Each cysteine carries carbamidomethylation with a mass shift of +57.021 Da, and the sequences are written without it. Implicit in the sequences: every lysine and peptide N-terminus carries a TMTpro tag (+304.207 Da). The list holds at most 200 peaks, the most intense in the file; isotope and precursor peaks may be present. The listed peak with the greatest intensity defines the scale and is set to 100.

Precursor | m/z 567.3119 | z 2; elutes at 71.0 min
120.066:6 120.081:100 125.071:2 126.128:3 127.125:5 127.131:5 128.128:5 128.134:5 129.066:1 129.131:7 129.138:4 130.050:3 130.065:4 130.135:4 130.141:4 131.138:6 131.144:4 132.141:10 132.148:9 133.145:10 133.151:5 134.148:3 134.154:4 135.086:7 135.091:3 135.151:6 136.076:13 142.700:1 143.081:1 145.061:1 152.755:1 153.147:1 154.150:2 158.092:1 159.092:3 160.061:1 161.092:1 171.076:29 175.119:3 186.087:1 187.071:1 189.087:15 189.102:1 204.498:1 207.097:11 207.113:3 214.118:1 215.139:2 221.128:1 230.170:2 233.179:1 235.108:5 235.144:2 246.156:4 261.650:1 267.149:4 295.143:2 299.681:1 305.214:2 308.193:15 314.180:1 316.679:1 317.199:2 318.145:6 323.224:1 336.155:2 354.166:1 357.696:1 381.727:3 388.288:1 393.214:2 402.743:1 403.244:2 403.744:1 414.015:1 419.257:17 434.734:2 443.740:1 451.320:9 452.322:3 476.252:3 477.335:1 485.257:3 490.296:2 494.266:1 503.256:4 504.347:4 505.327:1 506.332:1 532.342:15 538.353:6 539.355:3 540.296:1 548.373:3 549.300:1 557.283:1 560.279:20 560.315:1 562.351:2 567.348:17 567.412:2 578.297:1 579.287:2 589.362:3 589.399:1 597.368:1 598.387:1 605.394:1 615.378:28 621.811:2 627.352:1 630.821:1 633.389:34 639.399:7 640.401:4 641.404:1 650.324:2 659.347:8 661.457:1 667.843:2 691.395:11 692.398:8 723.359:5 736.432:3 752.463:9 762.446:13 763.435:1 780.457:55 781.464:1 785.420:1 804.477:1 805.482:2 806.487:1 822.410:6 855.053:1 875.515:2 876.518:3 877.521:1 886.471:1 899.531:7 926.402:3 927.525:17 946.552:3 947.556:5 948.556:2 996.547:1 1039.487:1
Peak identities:
ion	m/z
y(1) +T	120.066
y(2) +S	207.097
y(3) +F	354.166
b(1) +N	419.257
b(2) +I	532.342
b(3) +T	633.389
b(4) +F	780.457
b(5) +F	927.525
y(2)-H2O	189.087
y(3)-H2O	336.155
b(3)-H2O	615.378
b(4)-H2O	762.446
b(4)-NH3	763.435
b(6)-H2O	996.547
a(2)	504.347
a(3)	605.394
a(4)	752.463
a(5)	899.531
int(FS-CO)	207.113
int(IT)	215.139
int(FS)	235.108
int(FF-CO)	267.149
int(FF)	295.143
Imm-F	120.081
cleaved tag	305.214
reporter ion	126.128
reporter ion	127.125
reporter ion	127.131
reporter ion	128.128
reporter ion	128.134
reporter ion	129.131
reporter ion	129.138
reporter ion	130.135
reporter ion	130.141
reporter ion	131.138
reporter ion	131.144
reporter ion	132.141
reporter ion	132.148
reporter ion	133.145
reporter ion	133.151
reporter ion	134.148
reporter ion	134.154
reporter ion	135.151
b(4) 13C	781.464
Ranking:
  NITFFST [99%]
Share of listed intensity explained: 58%
Cleavages seen: 6 of 6
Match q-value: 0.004
Protein: Sodium/potassium-transporting ATPase subunit alpha-3 (Atp1a3, Q6PIC6)
Protein positions: 231-237
Species: Mus musculus
Precursor neutral mass: 1132.609 Da

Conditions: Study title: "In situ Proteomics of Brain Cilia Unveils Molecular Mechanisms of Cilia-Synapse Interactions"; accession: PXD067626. Taxonomy: Mus musculus. Sample details: extract: streptavidin-enriched biotinylated proteins; fraction: fraction 9. The enzyme used for digestion was trypsin. Fragmentation used: HCD.